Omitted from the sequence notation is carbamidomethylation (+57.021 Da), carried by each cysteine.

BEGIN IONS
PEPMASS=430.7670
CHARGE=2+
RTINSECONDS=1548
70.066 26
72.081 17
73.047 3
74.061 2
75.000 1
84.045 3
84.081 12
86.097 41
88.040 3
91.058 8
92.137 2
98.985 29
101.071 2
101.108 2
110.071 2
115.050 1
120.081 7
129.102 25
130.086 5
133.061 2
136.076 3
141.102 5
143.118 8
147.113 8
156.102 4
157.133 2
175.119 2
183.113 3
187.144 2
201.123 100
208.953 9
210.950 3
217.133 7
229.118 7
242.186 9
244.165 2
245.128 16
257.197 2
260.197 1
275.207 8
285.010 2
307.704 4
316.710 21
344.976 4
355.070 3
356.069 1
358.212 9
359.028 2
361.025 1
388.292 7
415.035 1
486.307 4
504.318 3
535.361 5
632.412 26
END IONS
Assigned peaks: {"70.066": "P immonium", "84.081": "K-NH3 immonium", "86.097": "L/I immonium", "88.040": "a1", "101.108": "K immonium", "120.081": "F immonium", "129.102": "y1-H2O", "130.086": "y1-NH3", "147.113": "y1", "201.123": "a2", "217.133": "PF-CO internal", "229.118": "b2", "242.186": "LK internal", "245.128": "PF internal", "257.197": "y2-H2O", "275.207": "y2", "316.710": "y5^2", "358.212": "IPF internal", "388.292": "y3", "486.307": "PFLK internal", "535.361": "y4", "632.412": "y5"}
Call: DIPFLKK (prob. 0.95)
Modifications: none
Elemental formula: C42H69N9O10
Calculated mass: 859.5167 Da
Error: +3.1 ppm
Bonds covered: 5 of 6
Source protein: Dihydroorotate dehydrogenase (pyrD, C7G705)

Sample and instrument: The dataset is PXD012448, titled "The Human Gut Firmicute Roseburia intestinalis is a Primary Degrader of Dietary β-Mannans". Taxonomy: Roseburia intestinalis L1-82. Recorded for this sample: strain: L1-82; genome: PRJNA30005; medium: YCFA with 0.5% glucose; time: mid-exponential phase. The peptides result from digestion with trypsin. These are HCD spectra acquired on Q Exactive.